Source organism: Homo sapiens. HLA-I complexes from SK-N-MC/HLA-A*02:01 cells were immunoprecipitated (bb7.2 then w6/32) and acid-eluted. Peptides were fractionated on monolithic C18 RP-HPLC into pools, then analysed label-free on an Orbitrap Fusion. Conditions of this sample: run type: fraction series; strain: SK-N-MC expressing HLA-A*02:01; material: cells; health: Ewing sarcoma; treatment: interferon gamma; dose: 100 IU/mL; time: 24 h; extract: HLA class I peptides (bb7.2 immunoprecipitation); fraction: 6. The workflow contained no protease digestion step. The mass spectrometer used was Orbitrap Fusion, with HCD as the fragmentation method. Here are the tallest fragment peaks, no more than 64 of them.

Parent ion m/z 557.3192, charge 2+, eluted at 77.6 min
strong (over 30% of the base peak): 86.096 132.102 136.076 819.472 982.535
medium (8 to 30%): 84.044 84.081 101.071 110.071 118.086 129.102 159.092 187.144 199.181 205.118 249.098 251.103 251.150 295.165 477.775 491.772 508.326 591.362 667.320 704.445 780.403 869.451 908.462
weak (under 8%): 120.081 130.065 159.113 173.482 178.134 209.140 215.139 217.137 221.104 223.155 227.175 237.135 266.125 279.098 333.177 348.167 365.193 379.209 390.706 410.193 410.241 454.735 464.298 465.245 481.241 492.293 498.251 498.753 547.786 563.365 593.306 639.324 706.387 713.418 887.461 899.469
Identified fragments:
immonium Q-NH3	84.04
immonium L/I	86.10
immonium Q	101.07
immonium H	110.07
y(1)	132.10
immonium Y	136.08
a(2)	199.18
internal HV-CO	209.14
b(2)	227.18
internal HV	237.14
internal DY-CO	251.10
internal QH	266.13
internal DY	279.10
y(2)	295.17
internal QHV	365.19
internal LQH	379.21
y(3)	410.19
b(7)++	410.24
a(4)	464.30
internal HVID	465.25
b(8)++	491.77
b(4)	492.29
a(5)	563.37
b(5)	591.36
b(6)	704.45
b(7)	819.47
y(7)-H2O	869.45
y(7)	887.46
b(8)	982.54
Peptide call: ILQHVIDYI
P(correct): 99%
Calculated mass: 1112.6230 Da
Precursor mass error: +0.8 ppm
Bonds covered: 6 of 8
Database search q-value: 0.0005
Likely interfering peptide: HLTEWLQSV [z=2] - y(1) 118.09, y(2) 205.12, b(2) 251.15, y(3) 333.18, b(4) 481.24, b(5) 667.32, b(6) 780.40, b(7) 908.46